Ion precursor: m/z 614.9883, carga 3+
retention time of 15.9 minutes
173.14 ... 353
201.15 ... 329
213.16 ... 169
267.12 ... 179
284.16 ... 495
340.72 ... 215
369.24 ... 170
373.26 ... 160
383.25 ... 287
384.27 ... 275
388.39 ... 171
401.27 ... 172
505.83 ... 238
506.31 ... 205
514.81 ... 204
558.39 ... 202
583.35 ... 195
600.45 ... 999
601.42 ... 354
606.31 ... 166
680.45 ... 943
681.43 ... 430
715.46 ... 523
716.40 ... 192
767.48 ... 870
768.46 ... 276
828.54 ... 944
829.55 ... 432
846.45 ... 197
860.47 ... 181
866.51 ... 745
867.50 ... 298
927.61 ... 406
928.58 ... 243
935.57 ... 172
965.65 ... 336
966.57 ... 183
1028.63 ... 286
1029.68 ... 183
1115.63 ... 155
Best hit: FSNQNTSVVVSPTIGHR
How sure: 90%
PTMs: none; Calculated mass: 1841.9384 Da; Error: +2.5 ppm; Backbone bonds with an ion: 6 of 16; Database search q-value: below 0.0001; Source protein: Phosphoglycerate mutase (Nmar_0537, A9A220); Protein positions: 140-156; Organism: Nitrosopumilus maritimus; Residues the ladder does not order: F1-V8, T13-I14, G15-R17
Assigned peaks: y6^2 = 340.72 | y3 = 369.24 | y5 = 583.35 | y6 = 680.45 | y7 = 767.48 | y7 iso1 = 768.46 | b8-H2O = 860.47 | y8 = 866.51 | y8 iso1 = 867.50 | y9 = 965.65 | y9 iso1 = 966.57

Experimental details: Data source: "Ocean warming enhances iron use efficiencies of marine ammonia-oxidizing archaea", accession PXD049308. Taxon: Nitrosopumilus maritimus SCM1. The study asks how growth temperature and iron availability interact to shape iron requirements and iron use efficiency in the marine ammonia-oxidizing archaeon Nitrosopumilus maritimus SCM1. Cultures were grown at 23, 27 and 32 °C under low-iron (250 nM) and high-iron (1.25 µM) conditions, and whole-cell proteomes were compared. Sample conditions: strain: SCM1; material: whole cells; medium: trace metal clean medium with 1 mM ammonia. The protease used was trypsin. What were the spectra measured on? Orbitrap Fusion. Fragment tolerance: 0.5 m/z.